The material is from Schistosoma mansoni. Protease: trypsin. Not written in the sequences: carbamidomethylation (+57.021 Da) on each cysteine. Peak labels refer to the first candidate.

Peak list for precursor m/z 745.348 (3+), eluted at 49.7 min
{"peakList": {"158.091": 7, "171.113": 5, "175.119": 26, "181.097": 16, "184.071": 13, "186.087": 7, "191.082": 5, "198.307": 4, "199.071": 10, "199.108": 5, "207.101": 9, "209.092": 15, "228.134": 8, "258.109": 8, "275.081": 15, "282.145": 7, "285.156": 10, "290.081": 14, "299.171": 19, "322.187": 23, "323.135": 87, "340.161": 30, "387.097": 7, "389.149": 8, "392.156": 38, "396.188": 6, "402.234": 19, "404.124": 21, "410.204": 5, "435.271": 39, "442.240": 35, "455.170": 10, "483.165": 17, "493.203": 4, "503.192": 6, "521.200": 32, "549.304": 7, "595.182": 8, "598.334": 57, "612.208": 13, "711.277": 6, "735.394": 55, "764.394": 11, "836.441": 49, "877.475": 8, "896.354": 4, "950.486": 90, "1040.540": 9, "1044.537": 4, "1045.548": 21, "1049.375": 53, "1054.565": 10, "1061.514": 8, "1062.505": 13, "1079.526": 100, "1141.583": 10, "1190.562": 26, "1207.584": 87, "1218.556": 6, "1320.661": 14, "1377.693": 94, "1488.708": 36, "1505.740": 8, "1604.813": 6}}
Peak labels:
175.119  y1 +R
322.187  y2 +F
435.271  y3 +L
598.334  y4 +Y
735.394  y5 +H
836.441  y6 +T
950.486  y7 +N
1079.526  y8 +E
1207.584  y9 +Q
1320.661  y10 +L
1377.693  y11 +G
1505.740  y12 +Q
1604.813  y13 +V
158.091  y1-NH3
1061.514  y8-H2O
1062.505  y8-NH3
1190.562  y9-NH3
209.092  b2-H2O
323.135  b3-H2O
483.165  b4-H2O
612.208  b5-H2O
711.277  b6-H2O
896.354  b8-H2O
199.108  a2
171.113  int. GL
186.087  int. QG
228.134  int. VQ
258.109  int. QE
275.081  int. NC
285.156  int. VQG
290.081  int. CE
299.171  int. QGL
389.149  int. CEV
404.124  int. NCE
503.192  int. NCEV
Hits:
- EPNCEVQGLQENTHYLFR (0.99)
Modifications: only the fixed ones
Formula: C96H144N28O32S
Explained intensity: 69%
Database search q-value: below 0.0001
Measured neutral mass: 2233.022 Da